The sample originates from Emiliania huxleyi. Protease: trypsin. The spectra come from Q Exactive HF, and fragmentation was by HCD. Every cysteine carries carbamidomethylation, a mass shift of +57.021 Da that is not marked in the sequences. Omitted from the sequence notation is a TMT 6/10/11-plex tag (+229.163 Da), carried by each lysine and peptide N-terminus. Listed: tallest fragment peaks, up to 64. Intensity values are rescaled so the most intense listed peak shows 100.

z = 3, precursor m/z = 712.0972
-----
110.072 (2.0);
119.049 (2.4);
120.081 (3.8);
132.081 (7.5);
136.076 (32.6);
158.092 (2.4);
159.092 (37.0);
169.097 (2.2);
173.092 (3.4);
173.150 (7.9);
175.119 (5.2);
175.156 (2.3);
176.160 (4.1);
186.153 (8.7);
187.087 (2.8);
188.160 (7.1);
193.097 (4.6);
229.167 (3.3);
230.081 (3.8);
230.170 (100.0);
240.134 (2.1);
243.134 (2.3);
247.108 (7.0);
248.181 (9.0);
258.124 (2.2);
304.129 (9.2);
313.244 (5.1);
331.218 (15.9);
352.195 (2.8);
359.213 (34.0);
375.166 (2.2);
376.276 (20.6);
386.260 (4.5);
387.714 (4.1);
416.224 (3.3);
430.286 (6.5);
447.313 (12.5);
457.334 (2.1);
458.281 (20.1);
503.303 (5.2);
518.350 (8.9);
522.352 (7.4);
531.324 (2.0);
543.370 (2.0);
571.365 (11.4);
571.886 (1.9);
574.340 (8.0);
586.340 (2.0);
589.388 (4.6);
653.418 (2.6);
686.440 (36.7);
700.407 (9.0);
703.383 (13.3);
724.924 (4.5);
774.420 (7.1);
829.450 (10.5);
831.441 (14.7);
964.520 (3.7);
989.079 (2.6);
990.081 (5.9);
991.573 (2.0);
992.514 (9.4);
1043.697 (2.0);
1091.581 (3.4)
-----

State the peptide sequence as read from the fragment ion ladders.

Converting the precursor at m/z 712.0972 (3+) to neutral mass gives 2133.270 Da.

Beginning at water plus a proton (19.018), read the y ions from the C-terminus:
y1 376.276: +357.258 = K(+229.16)
y2 447.313: +71.037 = A
y3 518.350: +71.037 = A
y4 589.388: +71.038 = A
y5 686.440: +97.052 = P
y6 1043.697: +357.257 = K(+229.16)
Beyond the last y ion, up to the whole peptide (MH+): 1090.58 = a stretch that the mass alone does not identify

Series: b; read from: N-terminus; start: a proton (1.007):
b1 359.213: +358.206 = E with the terminal +229.16
b2 458.281: +99.068 = V
b3 571.365: +113.084 = L/I
b4 700.407: +129.042 = E
b5 829.450: +129.043 = E
b6 992.514: +163.064 = Y
b7 1091.581: +99.067 = V

The match is the peptide EVLEEYVKPAAAK. Its calculated mass is 2133.265 Da. Note that the steps do not separate L from I.

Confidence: secure
Matched peaks: 136.076 -> immonium Y; 169.097 -> PA internal; 230.170 -> whole tag; 240.134 -> PAA internal; 243.134 -> LE internal; 331.218 -> a1; 359.213 -> b1; 376.276 -> y1; 430.286 -> a2; 447.313 -> y2; 457.334 -> VK internal; 458.281 -> b2; 518.350 -> y3; 522.352 -> y6^2; 543.370 -> a3; 571.365 -> b3; 571.886 -> y7^2; 589.388 -> y4; 653.418 -> y8^2; 686.440 -> y5; 700.407 -> b4; 724.924 -> b8^2; 829.450 -> b5; 964.520 -> a6; 992.514 -> b6; 1043.697 -> y6; 1091.581 -> b7